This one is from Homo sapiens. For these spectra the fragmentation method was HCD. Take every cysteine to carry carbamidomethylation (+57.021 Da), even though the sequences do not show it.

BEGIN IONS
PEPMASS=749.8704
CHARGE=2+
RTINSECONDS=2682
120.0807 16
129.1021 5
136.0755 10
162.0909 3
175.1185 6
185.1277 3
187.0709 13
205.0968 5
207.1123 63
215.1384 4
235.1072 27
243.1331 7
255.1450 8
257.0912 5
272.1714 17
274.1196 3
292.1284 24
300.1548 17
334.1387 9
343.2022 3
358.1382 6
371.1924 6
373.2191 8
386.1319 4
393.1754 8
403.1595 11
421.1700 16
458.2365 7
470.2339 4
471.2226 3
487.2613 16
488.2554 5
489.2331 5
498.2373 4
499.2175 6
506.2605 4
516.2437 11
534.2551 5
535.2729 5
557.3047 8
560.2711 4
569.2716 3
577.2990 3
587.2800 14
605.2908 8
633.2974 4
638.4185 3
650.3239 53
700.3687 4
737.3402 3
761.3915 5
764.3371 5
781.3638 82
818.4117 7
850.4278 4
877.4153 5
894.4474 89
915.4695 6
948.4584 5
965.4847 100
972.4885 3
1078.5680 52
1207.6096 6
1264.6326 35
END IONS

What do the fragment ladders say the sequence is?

The precursor appears at m/z 749.8704 with charge 2+; its neutral mass is 1497.726 Da.

y series, C-terminal end first, starting from the mass of water plus a proton (19.018):
y1 175.1185: +156.1007 = R
y2 272.1714: +97.0529 = P
y3 373.2191: +101.0477 = T
y4 487.2613: +114.0422 = N
y5 650.3239: +163.0626 = Y
y6 781.3638: +131.0399 = M
y7 894.4474: +113.0836 = L/I
y8 965.4847: +71.0373 = A
y9 1078.5680: +113.0833 = L/I
y10 1207.6096: +129.0416 = E
y11 1264.6326: +57.0230 = G
Whole peptide (MH+) minus the last y ion: 234.10 = possibly A + Y, or F + S, or H + P

Reading the b ions from the N-terminus, with a proton (1.007) as the start:
b2 235.1072: +234.0999 = possibly A + Y, or F + S, or H + P
b3 292.1284: +57.0212 = G
b4 421.1700: +129.0416 = E
b5 534.2551: +113.0851 = L/I
b6 605.2908: +71.0357 = A

Sequence with mass gaps: [234.0999 Da]GELALMYNTPR. Any L could be I.

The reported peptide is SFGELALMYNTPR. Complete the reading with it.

234.0999: SF, 234.100 by calculation
Peptide mass: 1497.729 Da (calculated).

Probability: 99%
Matched peaks: 965.48 y8+, 894.45 y7+, 781.36 y6+, 207.11 a2+, 650.32 y5+, 1078.57 y9+, 1264.63 y11+, 235.11 b2+, 292.13 b3+, 272.17 y2+, 300.15 internal GEL, 421.17 b4+, 487.26 y4+, 120.08 imm F, 587.28 b6-H2O+, 187.07 internal GE, 516.24 b5-H2O+, 403.16 b4-H2O+, 136.08 imm Y, 334.14 internal FGE, 373.22 y3+, 605.29 b6+, 255.15 y2-NH3+, 393.18 a4+, 243.13 internal EL, 371.19 internal GELA, 1207.61 y10+, 175.12 y1+, 534.26 b5+, 877.42 y7-NH3+, 948.46 y8-NH3+, 764.34 y6-NH3+, 205.10 internal FG, 506.26 a5+, 470.23 y4-NH3+, 700.37 b7-H2O+, 633.30 y5-NH3+, 215.14 internal EL-CO, 274.12 b3-H2O+, 577.30 a6+, 185.13 internal LA